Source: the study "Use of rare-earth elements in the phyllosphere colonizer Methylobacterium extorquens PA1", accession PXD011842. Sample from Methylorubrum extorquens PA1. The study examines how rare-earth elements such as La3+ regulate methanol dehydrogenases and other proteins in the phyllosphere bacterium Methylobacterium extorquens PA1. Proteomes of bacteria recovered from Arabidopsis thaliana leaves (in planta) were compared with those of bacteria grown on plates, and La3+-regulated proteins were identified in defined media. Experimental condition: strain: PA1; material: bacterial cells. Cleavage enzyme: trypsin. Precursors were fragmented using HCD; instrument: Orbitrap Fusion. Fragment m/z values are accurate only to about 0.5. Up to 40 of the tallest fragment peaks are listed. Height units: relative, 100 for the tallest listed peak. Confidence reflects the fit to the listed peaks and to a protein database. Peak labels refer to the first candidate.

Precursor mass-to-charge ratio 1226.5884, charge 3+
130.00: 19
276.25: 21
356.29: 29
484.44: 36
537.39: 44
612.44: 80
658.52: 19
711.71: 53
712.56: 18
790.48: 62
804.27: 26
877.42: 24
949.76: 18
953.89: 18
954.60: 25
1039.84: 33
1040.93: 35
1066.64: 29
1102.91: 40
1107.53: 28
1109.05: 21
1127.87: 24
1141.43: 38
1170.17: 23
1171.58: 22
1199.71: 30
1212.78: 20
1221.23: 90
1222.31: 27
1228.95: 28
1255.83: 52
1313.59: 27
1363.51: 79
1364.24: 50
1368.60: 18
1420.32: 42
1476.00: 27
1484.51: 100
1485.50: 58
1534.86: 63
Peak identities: 276.25 y2 +EK | 537.39 y4 +FN | 1066.64 y9 | 1039.84 y18++ | 1363.51 y25++ | 1484.51 y27++ +EI | 356.29 b3 +(pyro)-QML | 484.44 b4 +Q | 612.44 b5 +K | 711.71 b6 +V | 1228.95 b23++ | 712.56 b6 iso1
First choice: (pyro)-QMLQKVEITDGGDSDILTGDQIDRTELADFNEK
Chance of being right: 90%
Modifications: cyclisation to pyroglutamate on the N-terminus; Theoretical neutral mass: 3676.7414 Da; Mass error: +0.5 ppm; Bonds covered: 10 of 32; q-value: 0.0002; From protein: DNA-directed RNA polymerase subunit beta' (rpoC, A9W8N9); Location: 1261-1293; Protein's organism: Methylorubrum extorquens; Precursor neutral mass: 3676.743 Da